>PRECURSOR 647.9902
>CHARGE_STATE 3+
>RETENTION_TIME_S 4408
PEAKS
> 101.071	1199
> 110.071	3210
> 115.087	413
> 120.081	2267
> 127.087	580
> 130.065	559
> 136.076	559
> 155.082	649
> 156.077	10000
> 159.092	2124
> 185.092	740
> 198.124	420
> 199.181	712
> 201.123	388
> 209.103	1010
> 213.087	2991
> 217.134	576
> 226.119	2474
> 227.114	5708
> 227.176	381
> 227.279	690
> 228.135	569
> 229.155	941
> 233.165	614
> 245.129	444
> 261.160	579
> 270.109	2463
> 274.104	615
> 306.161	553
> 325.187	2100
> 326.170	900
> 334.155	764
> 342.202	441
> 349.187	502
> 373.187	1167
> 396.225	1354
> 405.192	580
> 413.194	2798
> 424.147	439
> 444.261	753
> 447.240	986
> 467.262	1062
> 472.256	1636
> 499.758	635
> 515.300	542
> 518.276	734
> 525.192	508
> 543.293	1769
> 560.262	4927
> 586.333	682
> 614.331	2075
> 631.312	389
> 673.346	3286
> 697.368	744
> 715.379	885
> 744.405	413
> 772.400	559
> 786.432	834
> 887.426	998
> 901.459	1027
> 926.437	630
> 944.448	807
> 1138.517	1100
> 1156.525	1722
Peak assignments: 156.077 y1; 227.114 y2; 413.194 y3; 560.262 y4; 673.346 y5; 786.432 y6; 901.459 y7; 499.758 y8++; 245.129 b2; 373.187 b3; 472.256 b4; 543.293 b5; 614.331 b6; 715.379 b7; 772.400 b8; 887.426 b9; 944.448 b10; 1156.525 b12; 209.103 y2-H2O; 697.368 b7-H2O; 926.437 b10-H2O; 1138.517 b12-H2O; 217.134 a2; 444.261 a4; 515.300 a5; 586.333 a6; 744.405 a8; 127.087 internal GP-CO; 155.082 internal GP; 185.092 internal PD-CO; 198.124 internal PQ-CO; 199.181 internal II-CO; 213.087 internal PD; 226.119 internal PQ; 227.176 internal II; 228.135 internal QV; 233.165 internal IF-CO; 261.160 internal IF; 270.109 internal DGP; 274.104 internal TGD; 306.161 internal FW-CO; 325.187 internal PQV; 326.170 internal PDI; 334.155 internal FW; 342.202 internal DII; 396.225 internal PQVA; 405.192 internal FWA; 447.240 internal IFW; 467.262 internal PQVAA; 518.276 internal IFWA; 101.071 imm(Q); 110.071 imm(H); 120.081 imm(F); 159.092 imm(W)
Candidate: FPQVAATGDGPDIIFWAH [98%]
Error: +3.4 ppm | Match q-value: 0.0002 | Termini: one end was not made by the enzyme

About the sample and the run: enzyme=trypsin. These are HCD spectra.